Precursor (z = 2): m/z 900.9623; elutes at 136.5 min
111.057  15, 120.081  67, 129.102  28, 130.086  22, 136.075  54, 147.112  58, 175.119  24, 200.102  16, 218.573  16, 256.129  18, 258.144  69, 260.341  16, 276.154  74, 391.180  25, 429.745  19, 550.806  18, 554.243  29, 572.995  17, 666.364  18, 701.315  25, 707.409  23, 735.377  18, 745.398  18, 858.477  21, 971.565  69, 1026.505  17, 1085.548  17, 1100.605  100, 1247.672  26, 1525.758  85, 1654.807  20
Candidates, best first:
1. RFIAQELIEFYDEK (0.99)
Mods: none | Formula: C84H125N19O25 | Calculated mass: 1799.9094 Da | Bond coverage: 8 of 13 | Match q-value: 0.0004 | Order taken from the database: R1-E6
Peak labels: 147.11: y1 | 276.15: y2 | 391.18: y3 | 554.24: y4 | 701.32: y5 | 745.40: b6 | 858.48: b7 | 429.75: b7^2 | 971.57: b8 | 1100.61: b9 | 550.81: b9^2 | 1247.67: b10 | 1525.76: b12 | 1654.81: b13 | 129.10: y1-H2O | 130.09: y1-NH3 | 258.14: y2-H2O | 200.10: int(AQ) | 120.08: immonium F | 136.08: immonium Y

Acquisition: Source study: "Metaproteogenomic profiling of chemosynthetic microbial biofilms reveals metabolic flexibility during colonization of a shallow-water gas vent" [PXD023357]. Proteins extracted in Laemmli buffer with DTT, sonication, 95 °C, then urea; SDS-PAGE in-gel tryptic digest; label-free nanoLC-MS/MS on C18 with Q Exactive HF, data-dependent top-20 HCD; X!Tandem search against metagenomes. Experimental condition: organism: microbial mat metagenome (Epsilon- and Gammaproteobacteria); material: filamentous microbial biofilm; setting: shallow-water marine gas vent, about 3 m depth; extract: total protein, Laemmli buffer and urea, in-gel trypsin digest; method: label-free nanoLC-MS/MS, C18, Q Exactive HF, data-dependent acquisition. The proteins were cleaved with trypsin.